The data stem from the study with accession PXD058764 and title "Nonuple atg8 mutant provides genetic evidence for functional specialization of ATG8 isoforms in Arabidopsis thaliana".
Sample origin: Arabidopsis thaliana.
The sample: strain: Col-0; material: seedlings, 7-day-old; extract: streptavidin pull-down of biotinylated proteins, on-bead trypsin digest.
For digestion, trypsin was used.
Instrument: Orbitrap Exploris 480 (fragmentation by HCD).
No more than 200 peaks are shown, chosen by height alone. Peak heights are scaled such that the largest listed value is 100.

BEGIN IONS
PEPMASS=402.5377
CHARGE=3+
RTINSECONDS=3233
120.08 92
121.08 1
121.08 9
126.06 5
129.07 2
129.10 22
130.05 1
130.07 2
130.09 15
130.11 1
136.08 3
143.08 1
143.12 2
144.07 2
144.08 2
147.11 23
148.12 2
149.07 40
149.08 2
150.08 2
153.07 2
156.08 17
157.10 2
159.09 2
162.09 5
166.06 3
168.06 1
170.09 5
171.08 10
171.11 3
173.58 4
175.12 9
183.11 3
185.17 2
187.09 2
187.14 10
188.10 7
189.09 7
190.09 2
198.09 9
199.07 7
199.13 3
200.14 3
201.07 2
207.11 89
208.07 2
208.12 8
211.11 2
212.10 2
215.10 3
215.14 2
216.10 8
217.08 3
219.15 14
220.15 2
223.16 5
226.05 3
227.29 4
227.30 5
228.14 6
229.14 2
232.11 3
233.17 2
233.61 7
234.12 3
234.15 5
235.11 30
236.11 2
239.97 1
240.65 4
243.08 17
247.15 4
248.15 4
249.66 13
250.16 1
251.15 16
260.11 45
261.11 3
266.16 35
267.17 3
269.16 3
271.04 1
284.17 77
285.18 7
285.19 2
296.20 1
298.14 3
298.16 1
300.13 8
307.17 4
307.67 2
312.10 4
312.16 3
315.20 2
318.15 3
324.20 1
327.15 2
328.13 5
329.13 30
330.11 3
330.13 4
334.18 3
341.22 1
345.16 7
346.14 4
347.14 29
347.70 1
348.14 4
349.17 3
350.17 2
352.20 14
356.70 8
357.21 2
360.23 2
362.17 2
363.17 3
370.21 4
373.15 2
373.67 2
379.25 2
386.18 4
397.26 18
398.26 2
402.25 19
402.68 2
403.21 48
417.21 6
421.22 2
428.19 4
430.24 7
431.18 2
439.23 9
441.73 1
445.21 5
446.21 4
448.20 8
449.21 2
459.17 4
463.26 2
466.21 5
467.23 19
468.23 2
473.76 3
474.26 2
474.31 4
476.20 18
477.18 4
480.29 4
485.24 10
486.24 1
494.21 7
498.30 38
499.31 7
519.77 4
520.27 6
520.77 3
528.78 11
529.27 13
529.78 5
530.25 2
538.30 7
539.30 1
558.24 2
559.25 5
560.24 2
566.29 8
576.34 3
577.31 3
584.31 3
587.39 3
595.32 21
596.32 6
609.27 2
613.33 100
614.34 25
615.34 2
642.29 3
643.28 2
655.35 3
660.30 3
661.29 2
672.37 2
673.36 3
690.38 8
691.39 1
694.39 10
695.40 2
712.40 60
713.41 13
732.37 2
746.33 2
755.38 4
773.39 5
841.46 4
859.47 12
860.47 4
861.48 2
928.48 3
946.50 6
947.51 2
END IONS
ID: MQSFVDTLHK (prob. 99%)
Elemental formula: C53H84N14O16S; Calculated monoisotopic mass: 1204.5910 Da; Mass error: +0.2 ppm; Intensity explained: 71%; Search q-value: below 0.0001; Neutral mass: 1204.591 Da
Fragment ions: 613.33 = y5, 120.08 = Imm-F, 207.11 = int SF-CO, 284.17 = y2, 712.40 = y6, 260.11 = b2, 498.30 = y4, 266.16 = y2-H2O, 235.11 = int SF, 329.13 = b3-H2O, 347.14 = b3, 614.34 = y5 isotope, 147.11 = y1, 129.10 = y1-H2O, 595.32 = y5-H2O, 467.23 = int DTLH, 397.26 = y3, 476.20 = b4-H2O, 243.08 = b2-NH3, 251.15 = int LH, 130.09 = y1-NH3, 219.15 = int FV-CO, 352.20 = int TLH, 529.27 = y9-NH3++, 249.66 = y4++, 713.41 = y6 isotope, 859.47 = y7, 528.78 = y9-H2O++, 187.14 = int TL-CO, 694.39 = y6-H2O, 198.09 = int QS-H2O, 121.08 = Imm-F isotope, 356.70 = y6++, 208.12 = int SF-CO isotope, 216.10 = int QS, 199.07 = int DT-H2O, 189.09 = int DT-CO, 188.10 = int QS-CO, 494.21 = b4, 345.16 = int QSF-H2O, 499.31 = y4 isotope, 285.18 = y2 isotope, 430.24 = y7++, 946.50 = y8, 466.21 = a4, 529.78 = y9-NH3++ isotope, 223.16 = int LH-CO, 480.29 = y4-H2O, 860.47 = y7 isotope, 247.15 = int FV, 307.17 = y5++, 841.46 = y7-H2O, 330.13 = b3-H2O isotope, 477.18 = b4-NH3, 240.65 = y4-H2O++, 348.14 = b3 isotope, 473.76 = y8++, 215.10 = int VD, 261.11 = b2 isotope, 330.11 = b3-NH3, 217.08 = int DT, 199.13 = y3++, 334.18 = int SFV, 363.17 = int QSF, 267.17 = y2-H2O isotope, 232.11 = a2, 474.26 = y8++ isotope, 615.34 = y5 2nd isotope, 362.17 = int FVD, 398.26 = y3 isotope, 215.14 = int TL, 307.67 = y5++ isotope, 947.51 = y8 isotope, 468.23 = int DTLH isotope, 357.21 = y6++ isotope, 379.25 = y3-H2O, 148.12 = y1 isotope, 190.09 = int DT-CO isotope, 236.11 = int SF isotope, 530.25 = b9++, 220.15 = int FV-CO isotope, 861.48 = y7 2nd isotope, 298.16 = y5-H2O++, 250.16 = y4++ isotope, 347.70 = y6-H2O++